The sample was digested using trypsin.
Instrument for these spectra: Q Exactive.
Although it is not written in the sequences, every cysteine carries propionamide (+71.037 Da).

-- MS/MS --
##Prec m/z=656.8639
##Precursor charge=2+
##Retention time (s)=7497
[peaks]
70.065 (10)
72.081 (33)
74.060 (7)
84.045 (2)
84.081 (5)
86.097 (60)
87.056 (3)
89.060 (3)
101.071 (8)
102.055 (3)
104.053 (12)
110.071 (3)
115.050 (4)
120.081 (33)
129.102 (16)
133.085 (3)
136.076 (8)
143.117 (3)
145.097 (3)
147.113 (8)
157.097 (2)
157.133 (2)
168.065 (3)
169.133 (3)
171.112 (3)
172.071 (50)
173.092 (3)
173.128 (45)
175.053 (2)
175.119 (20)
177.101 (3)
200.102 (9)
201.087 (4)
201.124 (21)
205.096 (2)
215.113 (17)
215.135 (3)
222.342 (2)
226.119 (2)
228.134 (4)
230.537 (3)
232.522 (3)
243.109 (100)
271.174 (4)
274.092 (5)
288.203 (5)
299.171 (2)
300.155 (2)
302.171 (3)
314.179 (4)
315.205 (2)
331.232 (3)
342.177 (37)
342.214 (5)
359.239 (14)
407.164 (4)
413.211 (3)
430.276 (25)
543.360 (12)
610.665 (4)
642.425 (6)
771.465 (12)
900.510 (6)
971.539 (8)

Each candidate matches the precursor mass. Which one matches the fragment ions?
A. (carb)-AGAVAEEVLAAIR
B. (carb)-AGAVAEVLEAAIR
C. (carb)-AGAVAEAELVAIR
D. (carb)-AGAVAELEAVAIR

(A)

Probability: 90%
Matched peaks: 175.12 is y1; 288.20 is y2; 359.24 is y3; 430.28 is y4; 543.36 is y5; 642.43 is y6; 771.47 is y7; 900.51 is y8; 971.54 is y9; 115.05 is b1; 172.07 is b2; 243.11 is b3; 342.18 is b4; 413.21 is b5; 271.17 is y2-NH3; 342.21 is y3-NH3; 87.06 is a1; 215.11 is a3; 314.18 is a4; 143.12 is internal-AV-CO; 171.11 is internal-AV; 173.09 is internal-AE-CO; 201.09 is internal-AE; 228.13 is internal-GAV; 299.17 is internal-GAVA; 300.16 is internal-VAE; 72.08 is V immonium; 84.05 is E-H2O immonium; 86.10 is L/I immonium; 102.06 is E immonium